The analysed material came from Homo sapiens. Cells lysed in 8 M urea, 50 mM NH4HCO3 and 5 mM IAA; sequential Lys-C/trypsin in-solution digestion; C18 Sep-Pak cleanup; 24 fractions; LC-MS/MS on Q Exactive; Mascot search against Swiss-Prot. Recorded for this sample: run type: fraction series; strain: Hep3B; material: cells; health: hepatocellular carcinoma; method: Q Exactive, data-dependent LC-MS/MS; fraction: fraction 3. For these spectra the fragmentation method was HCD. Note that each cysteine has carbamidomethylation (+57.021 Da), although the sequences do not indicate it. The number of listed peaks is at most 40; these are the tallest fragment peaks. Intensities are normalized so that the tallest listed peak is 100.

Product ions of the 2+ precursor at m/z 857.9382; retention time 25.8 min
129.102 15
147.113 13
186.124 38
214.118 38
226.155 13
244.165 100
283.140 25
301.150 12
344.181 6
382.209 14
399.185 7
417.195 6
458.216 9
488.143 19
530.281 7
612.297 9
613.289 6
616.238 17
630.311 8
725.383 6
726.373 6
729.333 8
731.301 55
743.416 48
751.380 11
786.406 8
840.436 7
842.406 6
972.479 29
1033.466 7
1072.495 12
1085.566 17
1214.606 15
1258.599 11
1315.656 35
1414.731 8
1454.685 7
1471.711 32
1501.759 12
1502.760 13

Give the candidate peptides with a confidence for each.
NVSVTEIIKPCDDPK (0.99)

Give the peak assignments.
y1-H2O (129.10), y1 (147.11), a2 (186.12), b2 (214.12), y2-H2O (226.16), y2 (244.17), b3-H2O (283.14), b3 (301.15), int. TEI (344.18), b4-H2O (382.21), int. SVTE (417.20), int. PCDD (488.14), b6-H2O (612.30), b6-NH3 (613.29), y5-H2O (616.24), b6 (630.31), b7-H2O (725.38), b7-NH3 (726.37), y6 (731.30), y13 2+ (751.38), y8 (972.48), y9 (1085.57), y10 (1214.61), y11 (1315.66), y12 (1414.73), b13-NH3 (1454.69), b13 (1471.71), y13 (1501.76), y13 13C (1502.76)

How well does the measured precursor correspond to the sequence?
Error in ppm: +0.6 (calculated m/z 857.9376).

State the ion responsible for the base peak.
mz=244.165; ion=y2; description=the last 2 residues (PK), charge 1+

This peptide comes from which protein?
DnaJ homolog subfamily C member 21 (DNAJC21, Q5F1R6), residues 434 to 448.